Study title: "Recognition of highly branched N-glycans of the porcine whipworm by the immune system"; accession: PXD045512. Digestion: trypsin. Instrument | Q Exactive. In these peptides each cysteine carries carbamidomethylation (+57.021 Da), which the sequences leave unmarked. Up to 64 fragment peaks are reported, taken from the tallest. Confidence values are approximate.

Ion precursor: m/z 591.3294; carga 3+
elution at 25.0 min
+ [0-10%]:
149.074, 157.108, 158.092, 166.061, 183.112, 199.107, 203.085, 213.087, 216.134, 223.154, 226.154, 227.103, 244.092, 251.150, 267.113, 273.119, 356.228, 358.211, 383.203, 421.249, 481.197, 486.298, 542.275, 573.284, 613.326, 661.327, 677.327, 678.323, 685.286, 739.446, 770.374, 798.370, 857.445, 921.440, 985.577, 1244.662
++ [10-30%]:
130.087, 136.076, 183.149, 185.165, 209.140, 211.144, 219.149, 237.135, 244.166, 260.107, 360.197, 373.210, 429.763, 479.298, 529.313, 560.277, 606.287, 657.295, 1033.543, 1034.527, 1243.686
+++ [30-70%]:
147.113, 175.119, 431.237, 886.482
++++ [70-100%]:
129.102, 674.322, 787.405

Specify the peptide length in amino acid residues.
It contains 16 residues.

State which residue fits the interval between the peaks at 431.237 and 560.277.
Observed 129.040, residue mass 129.043, matched to glutamate (E).

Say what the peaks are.
y1 at 175.119; y3 at 360.197; y4 at 431.237; y5 at 560.277; y6 at 674.322; y7 at 787.405; y8 at 886.482; y9 at 1033.543; y11 at 1243.686; b5 at 529.313; b7 at 739.446; b9 at 985.577; y1-H2O at 157.108; y1-NH3 at 158.092; y5-H2O at 542.275; y6-NH3 at 657.295; y7-NH3 at 770.374; b2-NH3 at 183.112; b4-H2O at 383.203; int. PI-CO at 183.149; int. PI at 211.144; int. SK at 216.134; int. KP at 226.154; int. NE at 244.092; int. ANS at 273.119; int. PIF at 358.211

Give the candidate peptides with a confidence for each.
KANSKPIFVLNEAGQR (confidence 0.99)